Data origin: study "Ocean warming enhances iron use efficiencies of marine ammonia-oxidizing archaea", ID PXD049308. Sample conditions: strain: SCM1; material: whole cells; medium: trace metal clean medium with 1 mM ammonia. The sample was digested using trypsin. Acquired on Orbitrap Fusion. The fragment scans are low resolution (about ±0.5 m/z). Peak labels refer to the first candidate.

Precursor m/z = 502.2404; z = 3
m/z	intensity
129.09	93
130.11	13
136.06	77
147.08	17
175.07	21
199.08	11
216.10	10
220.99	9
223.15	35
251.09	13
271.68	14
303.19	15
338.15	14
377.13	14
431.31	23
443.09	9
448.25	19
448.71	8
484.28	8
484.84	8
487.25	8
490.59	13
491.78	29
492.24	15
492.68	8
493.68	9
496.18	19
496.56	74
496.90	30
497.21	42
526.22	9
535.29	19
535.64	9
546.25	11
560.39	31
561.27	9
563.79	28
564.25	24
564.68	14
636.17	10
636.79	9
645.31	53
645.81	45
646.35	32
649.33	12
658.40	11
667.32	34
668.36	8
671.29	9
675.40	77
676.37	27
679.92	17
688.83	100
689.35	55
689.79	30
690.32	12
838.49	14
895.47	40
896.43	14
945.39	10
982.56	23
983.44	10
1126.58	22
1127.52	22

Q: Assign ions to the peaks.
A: 175.07 = y1; 303.19 = y2; 431.31 = y3; 560.39 = y4; 675.40 = y5; 838.49 = y6; 895.47 = y7; 448.25 = y7++; 982.56 = y8; 491.78 = y8++; 535.29 = y9++; 1126.58 = y10; 563.79 = y10++; 645.31 = y11++; 688.83 = y12++; 216.10 = b2; 667.32 = b7; 945.39 = b9; 658.40 = y5-NH3; 649.33 = b7-H2O; 496.56 = precursor-H2O+++; 136.06 = imm. Y; 561.27 = y4 isotope; 668.36 = b7 isotope; 676.37 = y5 isotope; 896.43 = y7 isotope; 983.44 = y8 isotope

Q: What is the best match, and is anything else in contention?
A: KSYGSSGYDEQKR 99%

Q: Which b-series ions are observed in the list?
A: b2, b7 and b9.

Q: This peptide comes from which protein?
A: Argininosuccinate lyase (argH, A9A331), residues 435 to 447.